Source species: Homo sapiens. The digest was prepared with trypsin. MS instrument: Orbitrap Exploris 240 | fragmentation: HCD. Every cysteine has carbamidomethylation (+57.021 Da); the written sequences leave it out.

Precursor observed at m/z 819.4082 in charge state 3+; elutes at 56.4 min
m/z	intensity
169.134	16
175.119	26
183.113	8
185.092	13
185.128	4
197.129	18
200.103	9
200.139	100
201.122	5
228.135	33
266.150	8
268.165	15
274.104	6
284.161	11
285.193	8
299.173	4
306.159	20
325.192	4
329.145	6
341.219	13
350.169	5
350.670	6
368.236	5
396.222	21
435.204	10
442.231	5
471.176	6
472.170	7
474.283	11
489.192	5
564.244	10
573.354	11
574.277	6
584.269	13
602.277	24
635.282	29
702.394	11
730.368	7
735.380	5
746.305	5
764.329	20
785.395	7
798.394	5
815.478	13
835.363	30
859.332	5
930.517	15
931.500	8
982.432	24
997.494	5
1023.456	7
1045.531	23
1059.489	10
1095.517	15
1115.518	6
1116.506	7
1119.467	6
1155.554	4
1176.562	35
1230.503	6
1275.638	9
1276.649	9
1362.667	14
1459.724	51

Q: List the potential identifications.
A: QSSEGIPVAQPSVMDDIEVWLR, 99%

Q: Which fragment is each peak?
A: y12 at 1459.724; y9 at 1176.562; y1 at 175.119; b6 at 602.277; y8 at 1045.531; int PVAQ at 396.222; int GIP at 268.165; y7 at 930.517; y11 at 1362.667; y6 at 815.478; b6-18 at 584.269; y5 at 702.394; y3 at 474.283; int PSV at 284.161; y4 at 573.354; y10 isotope at 1276.649; y10 at 1275.638; int PSV-18 at 266.150; b5-17 at 472.170; y13-18^2+ at 785.395; y12^2+ at 730.368; b5-18 at 471.176; int SEG at 274.104; b5 at 489.192; b8 at 798.394; b10 at 997.494; int VAQ at 299.173

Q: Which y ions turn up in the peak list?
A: y1, y3, y4, y5, y6, y7, y8, y9, y10, y11 and y12.